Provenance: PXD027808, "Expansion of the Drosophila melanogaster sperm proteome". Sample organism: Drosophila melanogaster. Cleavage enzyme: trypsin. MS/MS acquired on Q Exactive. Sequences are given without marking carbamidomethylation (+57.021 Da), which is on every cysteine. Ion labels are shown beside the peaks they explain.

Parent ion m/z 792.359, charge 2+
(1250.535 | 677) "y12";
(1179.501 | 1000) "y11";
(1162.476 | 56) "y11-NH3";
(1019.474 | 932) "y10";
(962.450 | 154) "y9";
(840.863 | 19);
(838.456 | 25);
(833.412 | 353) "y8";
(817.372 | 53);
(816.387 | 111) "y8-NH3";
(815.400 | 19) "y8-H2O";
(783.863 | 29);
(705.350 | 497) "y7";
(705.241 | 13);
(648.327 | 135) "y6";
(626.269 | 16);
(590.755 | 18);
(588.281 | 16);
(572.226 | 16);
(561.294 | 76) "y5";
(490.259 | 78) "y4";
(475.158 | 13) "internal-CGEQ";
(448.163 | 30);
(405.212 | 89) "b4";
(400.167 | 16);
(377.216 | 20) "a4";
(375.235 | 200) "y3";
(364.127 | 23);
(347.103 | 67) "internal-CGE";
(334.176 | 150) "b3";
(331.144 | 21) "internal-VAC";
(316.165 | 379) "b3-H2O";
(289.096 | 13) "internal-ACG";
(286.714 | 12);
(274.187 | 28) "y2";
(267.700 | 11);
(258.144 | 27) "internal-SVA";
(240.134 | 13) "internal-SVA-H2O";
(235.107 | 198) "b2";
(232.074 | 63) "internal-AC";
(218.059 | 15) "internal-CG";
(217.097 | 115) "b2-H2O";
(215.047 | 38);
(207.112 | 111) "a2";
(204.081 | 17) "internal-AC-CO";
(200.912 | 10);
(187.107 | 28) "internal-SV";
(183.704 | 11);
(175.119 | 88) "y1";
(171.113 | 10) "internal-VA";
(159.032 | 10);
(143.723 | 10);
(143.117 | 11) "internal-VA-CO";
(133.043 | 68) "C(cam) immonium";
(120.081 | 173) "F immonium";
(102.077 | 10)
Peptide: FSVACGEQGSADTVR, probability 99%
Modifications: only the fixed ones
Theoretical neutral mass: 1582.7046 Da
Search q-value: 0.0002
Residues whose order the peaks leave open: F1-S2